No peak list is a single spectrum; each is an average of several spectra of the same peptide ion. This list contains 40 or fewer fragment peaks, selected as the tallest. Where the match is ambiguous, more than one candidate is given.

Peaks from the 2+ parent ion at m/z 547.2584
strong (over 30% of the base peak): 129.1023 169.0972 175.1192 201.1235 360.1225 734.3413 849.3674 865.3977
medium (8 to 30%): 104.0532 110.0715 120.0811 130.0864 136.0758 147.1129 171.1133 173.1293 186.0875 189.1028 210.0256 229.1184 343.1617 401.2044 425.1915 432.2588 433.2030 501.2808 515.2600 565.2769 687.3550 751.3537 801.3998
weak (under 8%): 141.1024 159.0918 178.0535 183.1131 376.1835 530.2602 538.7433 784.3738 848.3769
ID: DINWDM[+15.9949]KR
Certainty: 99%
Molecular formula: C46H72N14O15S | Monoisotopic mass: 1092.5022 Da | Explained intensity: 44% | Cleavages seen: 4 of 7 | Order taken from the database: D1-I2, D5-K7
Ion assignments:
- a_2, 201.1235
- y_1, 175.1192
- y_6, 865.3977
- y_6++, 433.2030
- y_6-CH4SO, 801.3998
- Imm-M, 104.0532
- y_5, 751.3537
- b_2, 229.1184
- y_4, 565.2769
- y_5-CH4SO, 687.3550
- parent-CH4SO++, 515.2600
- y_6-CH4SO++, 401.2044
- b_3, 343.1617
- y_4-CH4SO, 501.2808
- parent-NH3++, 538.7433
- y_5++, 376.1835
- y_6-NH3, 848.3769
- Imm-W, 159.0918

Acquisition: Species of origin: Escherichia coli. Fragmentation: HCD.